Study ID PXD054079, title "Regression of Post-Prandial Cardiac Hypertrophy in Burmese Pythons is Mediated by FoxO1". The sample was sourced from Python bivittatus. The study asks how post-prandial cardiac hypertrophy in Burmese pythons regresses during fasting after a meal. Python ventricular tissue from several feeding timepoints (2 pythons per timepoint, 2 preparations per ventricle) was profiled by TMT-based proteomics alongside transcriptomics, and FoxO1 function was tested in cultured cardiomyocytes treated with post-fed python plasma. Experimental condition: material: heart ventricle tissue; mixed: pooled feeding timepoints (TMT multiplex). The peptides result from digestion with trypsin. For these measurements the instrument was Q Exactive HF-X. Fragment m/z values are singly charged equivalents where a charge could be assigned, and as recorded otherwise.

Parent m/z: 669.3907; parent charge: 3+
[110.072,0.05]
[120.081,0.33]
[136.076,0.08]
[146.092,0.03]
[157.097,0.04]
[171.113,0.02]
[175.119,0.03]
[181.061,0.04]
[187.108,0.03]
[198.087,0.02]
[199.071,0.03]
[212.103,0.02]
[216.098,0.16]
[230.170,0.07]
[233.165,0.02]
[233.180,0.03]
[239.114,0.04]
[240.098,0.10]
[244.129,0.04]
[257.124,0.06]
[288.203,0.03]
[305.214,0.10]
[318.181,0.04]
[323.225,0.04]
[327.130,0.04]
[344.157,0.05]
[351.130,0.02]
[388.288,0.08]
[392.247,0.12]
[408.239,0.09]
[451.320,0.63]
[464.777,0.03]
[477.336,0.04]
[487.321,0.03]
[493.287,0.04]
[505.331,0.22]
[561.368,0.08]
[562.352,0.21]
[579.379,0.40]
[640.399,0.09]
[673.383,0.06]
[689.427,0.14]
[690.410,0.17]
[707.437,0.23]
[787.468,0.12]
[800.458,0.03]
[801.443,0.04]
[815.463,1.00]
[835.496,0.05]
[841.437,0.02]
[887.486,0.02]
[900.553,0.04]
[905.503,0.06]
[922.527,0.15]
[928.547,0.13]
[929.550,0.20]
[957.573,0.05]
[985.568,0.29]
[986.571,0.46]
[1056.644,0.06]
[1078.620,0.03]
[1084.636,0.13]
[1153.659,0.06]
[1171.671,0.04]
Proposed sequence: (tmtpro)-SLYFLGVSQQQK(tmtpro)
Reliability: almost certain, 99%
Modifications: a TMTpro tag on the N-terminus and a TMTpro tag on K12 | Chemical formula: C80[13C]14H150N18[15N]4O25 | Monoisotopic mass: 2005.1494 Da | Cleavages seen: 10 of 11 | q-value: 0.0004 | Stretches of unproven order: Y3-F4
Assigned peaks: imm. F 120.081, imm. Y 136.076, internal GV 157.097, internal LG 171.113, internal VS 187.108, internal SQ-H2O 198.087, internal SQ 216.098, internal GVS 244.129, internal QQ 257.124, cleaved tag 305.214, internal FLG 318.181, internal SQQ 344.157, b(1) 392.247, y(1) 451.320, a(2) 477.336, b(2)-H2O 487.321, b(2) 505.331, y(2)-H2O 561.368, y(2)-NH3 562.352, y(2) 579.379, a(3) 640.399, y(3)-H2O 689.427, y(3)-NH3 690.410, y(3) 707.437, a(4) 787.468, b(4) 815.463, y(4) 835.496, a(5) 900.553, y(5)-NH3 905.503, y(5) 922.527, b(5) 928.547, a(6) 957.573, b(6) 985.568, a(7) 1056.644, y(7) 1078.620, b(7) 1084.636, b(8)-H2O 1153.659, b(8) 1171.671